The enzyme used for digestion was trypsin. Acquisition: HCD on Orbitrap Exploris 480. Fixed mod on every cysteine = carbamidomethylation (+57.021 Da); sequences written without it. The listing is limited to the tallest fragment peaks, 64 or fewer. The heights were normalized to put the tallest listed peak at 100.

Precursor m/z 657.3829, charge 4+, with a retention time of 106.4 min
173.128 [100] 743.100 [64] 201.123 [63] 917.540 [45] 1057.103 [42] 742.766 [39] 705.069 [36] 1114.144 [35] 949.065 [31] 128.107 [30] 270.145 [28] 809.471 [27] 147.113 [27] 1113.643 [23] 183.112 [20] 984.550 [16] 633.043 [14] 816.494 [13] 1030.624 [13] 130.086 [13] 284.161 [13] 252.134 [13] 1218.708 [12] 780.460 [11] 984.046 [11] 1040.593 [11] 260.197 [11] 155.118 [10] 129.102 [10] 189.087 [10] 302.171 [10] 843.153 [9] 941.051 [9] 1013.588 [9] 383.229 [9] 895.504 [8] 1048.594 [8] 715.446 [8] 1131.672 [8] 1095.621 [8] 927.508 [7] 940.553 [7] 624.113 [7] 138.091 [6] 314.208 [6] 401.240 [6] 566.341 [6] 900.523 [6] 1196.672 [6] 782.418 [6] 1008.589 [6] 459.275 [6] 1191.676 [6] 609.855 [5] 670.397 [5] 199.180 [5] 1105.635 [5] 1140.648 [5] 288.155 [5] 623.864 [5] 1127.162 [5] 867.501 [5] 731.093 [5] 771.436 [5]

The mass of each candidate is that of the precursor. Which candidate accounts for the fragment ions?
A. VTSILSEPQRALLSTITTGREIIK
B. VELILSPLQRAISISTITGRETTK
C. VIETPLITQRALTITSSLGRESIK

Choice A, VTSILSEPQRALLSTITTGREIIK.

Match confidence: 99%
Fragment matches:
129.10	y1-H2O
130.09	y1-NH3
147.11	y1
173.13	a2
183.11	b2-H2O
189.09	internal TS
201.12	b2
260.20	y2
270.15	b3-H2O
284.16	internal TSI-H2O
288.16	b3
302.17	internal TSI
314.21	internal SIL
383.23	b4-H2O
401.24	b4
459.28	y8^2
566.34	y10^2
609.86	y11^2
633.04	y17^3
705.07	y19^3
715.45	y6
742.77	y20^3
743.10	y20^3 M+1
780.46	y21^3
809.47	y22^3
816.49	y7
843.15	y23^3
917.54	y8
940.55	y17-NH3^2
941.05	y17-NH3^2 M+1
949.07	y17^2
1013.59	y18^2
1030.62	y9
1048.59	y19-NH3^2
1057.10	y19^2
1113.64	y20^2
1114.14	y20^2 M+1
1131.67	y10
1218.71	y11